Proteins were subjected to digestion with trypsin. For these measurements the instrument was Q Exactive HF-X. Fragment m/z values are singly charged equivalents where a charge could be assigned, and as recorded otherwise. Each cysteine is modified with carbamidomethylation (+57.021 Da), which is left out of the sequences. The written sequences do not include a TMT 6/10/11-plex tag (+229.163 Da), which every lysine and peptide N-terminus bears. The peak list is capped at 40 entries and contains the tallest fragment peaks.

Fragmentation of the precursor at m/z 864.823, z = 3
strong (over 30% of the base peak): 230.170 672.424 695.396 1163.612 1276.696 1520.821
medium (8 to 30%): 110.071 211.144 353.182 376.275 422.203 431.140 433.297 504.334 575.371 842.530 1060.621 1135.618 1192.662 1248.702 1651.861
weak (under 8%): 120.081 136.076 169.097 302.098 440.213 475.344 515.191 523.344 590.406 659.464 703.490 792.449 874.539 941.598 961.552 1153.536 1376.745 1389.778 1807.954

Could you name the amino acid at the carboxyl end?
Lysine, written K.

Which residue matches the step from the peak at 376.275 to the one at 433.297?
The residue mass of glycine (G) is 57.021, which matches the gap of 57.022.

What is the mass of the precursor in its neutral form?
It comes to 2591.447 Da, via (m/z − 1.00728) × 3.

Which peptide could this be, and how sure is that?
SKAECEILMMVGLPAAGK
Assignment confidence: 0.99

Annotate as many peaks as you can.
376.275: y1 | 433.297: y2 | 504.334: y3 | 575.371: y4 | 672.424: y5 | 842.530: y7 | 941.598: y8 | 874.539: b4 | 1163.612: b6 | 1276.696: b7 | 1389.778: b8 | 695.396: b8^2+ | 1520.821: b9 | 1651.861: b10 | 1807.954: b12 | 1135.618: a6 | 1248.702: a7 | 169.097: int. PA | 211.144: int. LP | 230.170: cleaved tag

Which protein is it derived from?
Heterogeneous nuclear ribonucleoprotein U-like protein 1 (HNRNPUL1, Q9BUJ2), residues 417 to 434.